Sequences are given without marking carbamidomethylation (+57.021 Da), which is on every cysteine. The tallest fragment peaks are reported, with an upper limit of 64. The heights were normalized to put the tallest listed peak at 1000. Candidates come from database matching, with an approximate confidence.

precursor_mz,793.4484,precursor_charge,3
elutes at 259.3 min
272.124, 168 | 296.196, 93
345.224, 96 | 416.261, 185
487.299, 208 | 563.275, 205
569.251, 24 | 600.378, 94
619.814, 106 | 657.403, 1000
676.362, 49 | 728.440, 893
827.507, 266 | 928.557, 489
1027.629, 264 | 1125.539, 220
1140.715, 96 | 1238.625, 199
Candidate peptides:
#1 EAALDSPLEQALLVTVAGIAAGLR | almost certain, 99%
Precursor error: +0.7 ppm
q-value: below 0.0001
Protein match: Phosphoenolpyruvate carboxylase (ppc, Q88MR4)
Taxon: Pseudomonas putida
Order not shown by the fragments: E1-A3, L4-A11, G22-R24
Assigned peaks: 345.224 y3; 416.261 y4; 487.299 y5; 600.378 y6; 657.403 y7; 728.440 y8; 827.507 y9; 928.557 y10; 1027.629 y11; 1140.715 y12; 272.124 b3; 1125.539 b11; 1238.625 b12; 569.251 b6-H2O

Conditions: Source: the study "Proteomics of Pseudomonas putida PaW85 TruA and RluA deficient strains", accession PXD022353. The sample was prepared from Pseudomonas putida KT2440. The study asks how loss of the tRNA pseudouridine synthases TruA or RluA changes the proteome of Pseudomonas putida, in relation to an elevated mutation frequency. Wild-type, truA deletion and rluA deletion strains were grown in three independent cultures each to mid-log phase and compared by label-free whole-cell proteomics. Conditions of this sample: strain: PaW85 (KT2440 isogenic); material: whole cells; genotype: truA deletion; medium: M9 glucose + casamino acids; time: mid-log phase. Proteolysis was carried out with trypsin. Mass spectrometer used: LTQ Orbitrap XL.